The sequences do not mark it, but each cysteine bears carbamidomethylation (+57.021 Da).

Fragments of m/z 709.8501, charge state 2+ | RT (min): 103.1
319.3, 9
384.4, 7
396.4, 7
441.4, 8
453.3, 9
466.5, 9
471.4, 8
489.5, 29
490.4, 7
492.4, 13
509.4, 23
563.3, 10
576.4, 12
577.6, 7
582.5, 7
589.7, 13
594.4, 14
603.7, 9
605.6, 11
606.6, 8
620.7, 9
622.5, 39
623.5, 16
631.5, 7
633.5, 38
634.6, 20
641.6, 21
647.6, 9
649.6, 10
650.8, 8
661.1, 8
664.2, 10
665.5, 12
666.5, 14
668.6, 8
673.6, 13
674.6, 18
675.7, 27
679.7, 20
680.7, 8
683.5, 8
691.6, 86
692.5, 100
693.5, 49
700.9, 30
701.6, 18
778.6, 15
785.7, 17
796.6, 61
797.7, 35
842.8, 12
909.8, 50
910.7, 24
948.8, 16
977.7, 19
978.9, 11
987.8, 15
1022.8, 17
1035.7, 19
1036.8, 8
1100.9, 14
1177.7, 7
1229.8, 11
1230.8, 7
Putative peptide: AAVAASGLNTMLEGN (0.99)
Modifications: none | Formula: C58H99N17O22S | Error: -1.0 ppm | Share of listed intensity explained: 18% | Cleavages seen: 8 of 14 | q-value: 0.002 | Source protein: Transforming growth factor-beta-induced protein ig-h3 (TGFBI, Q15582)
Fragment annotation: 319.3 = y3; 563.3 = y5; 778.6 = y7; 948.8 = y9; 1035.7 = y10; 1177.7 = y12; 384.4 = b5; 471.4 = b6; 641.6 = b8; 987.8 = b11; 1100.9 = b12; 1229.8 = b13; 647.6 = y6-NH3; 453.3 = b6-H2O; 700.9 = p-H2O++; 1036.8 = y10 M+1; 1230.8 = b13 M+1

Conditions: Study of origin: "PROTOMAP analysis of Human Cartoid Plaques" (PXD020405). The sample is from Homo sapiens. Experimental condition: material: carotid atherosclerotic plaque tissue; clinical group: carotid atherosclerosis; method: SDS-PAGE in-gel tryptic digest, label-free LC-MS/MS; fraction: gel band 18. Proteins were proteolysed with trypsin. Spectra were acquired by CID fragmentation. Fragment masses are of low resolution, good to about 0.5 m/z.